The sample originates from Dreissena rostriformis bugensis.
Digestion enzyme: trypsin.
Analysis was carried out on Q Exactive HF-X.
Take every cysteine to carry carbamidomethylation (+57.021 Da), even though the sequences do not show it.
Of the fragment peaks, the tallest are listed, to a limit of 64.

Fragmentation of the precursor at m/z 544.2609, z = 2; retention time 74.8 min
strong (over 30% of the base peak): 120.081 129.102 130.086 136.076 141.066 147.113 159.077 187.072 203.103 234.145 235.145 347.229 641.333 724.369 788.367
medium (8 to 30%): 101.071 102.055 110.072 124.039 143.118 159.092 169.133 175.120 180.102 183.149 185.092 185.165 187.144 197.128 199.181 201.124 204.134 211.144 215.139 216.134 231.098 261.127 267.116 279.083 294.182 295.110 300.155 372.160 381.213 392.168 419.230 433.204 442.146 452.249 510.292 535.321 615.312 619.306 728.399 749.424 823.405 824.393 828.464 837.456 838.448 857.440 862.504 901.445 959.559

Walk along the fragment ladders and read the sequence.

Taking the precursor at m/z 544.2609 with its charge of 2+, we get a neutral mass of 1086.507 Da.

y series (read from the C-terminus; start 19.018, water plus a proton):
y1 147.113: +128.095 = K
y2 234.145: +87.032 = S
y3 347.229: +113.084 = L/I
y4 510.292: +163.063 = Y
y5 641.333: +131.041 = M
y6 788.367: +147.034 = M(+15.99)
y7 901.445: +113.078 = L/I
MH+ - last y ion: 186.07 = a gap that fits W, or A + D, or E + G (order open)

For the b series, read from the N-terminus and start from a proton (1.007):
b 187.072: +186.065 = a gap that fits W, or A + D, or E + G (order open)
b 300.155: +113.083 = L/I

These singly charged ions give only part of the sequence: [186.065]LM(+15.99)MYLSK. L is written for L/I.

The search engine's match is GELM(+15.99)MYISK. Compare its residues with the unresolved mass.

GE weighs 186.064, for the gap of 186.065.
The peptide's calculated mass is 1086.509 Da.

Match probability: 98%
Marked peaks:
  136.076 imm(Y)
  129.102 y1-18
  234.145 y2
  159.077 a2
  147.113 y1
  187.072 b2
  641.333 y5
  130.086 y1-17
  724.369 y6-64
  788.367 y6
  347.229 y3
  442.146 int. M(+15.99)MY
  510.292 y4
  837.456 y7-64
  102.055 imm(E)
  300.155 b3
  216.134 y2-18
  901.445 y7
  392.168 int. LM(+15.99)M